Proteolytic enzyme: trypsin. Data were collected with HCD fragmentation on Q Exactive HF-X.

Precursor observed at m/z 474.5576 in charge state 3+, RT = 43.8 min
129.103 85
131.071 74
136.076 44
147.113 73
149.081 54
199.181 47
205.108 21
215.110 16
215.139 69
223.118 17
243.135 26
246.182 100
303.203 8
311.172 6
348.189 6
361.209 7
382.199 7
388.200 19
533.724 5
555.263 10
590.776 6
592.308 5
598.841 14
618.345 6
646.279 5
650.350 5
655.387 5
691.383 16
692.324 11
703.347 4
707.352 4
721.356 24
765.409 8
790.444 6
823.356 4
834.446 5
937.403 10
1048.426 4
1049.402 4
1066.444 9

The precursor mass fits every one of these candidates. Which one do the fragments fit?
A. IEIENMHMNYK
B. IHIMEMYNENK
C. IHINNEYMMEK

Choice A, IEIENMHMNYK. Match counts for b and y ions: 8 for A, 1 for B and 2 for C.

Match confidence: 99%
Assigned peaks: 129.103 y1-H2O, 136.076 imm(Y), 147.113 y1, 215.139 a2, 243.135 b2, 533.724 y8^2, 555.263 y4, 646.279 y10-NH3^2, 692.324 y5, 823.356 y6, 937.403 y7, 1048.426 y8-H2O, 1049.402 y8-NH3, 1066.444 y8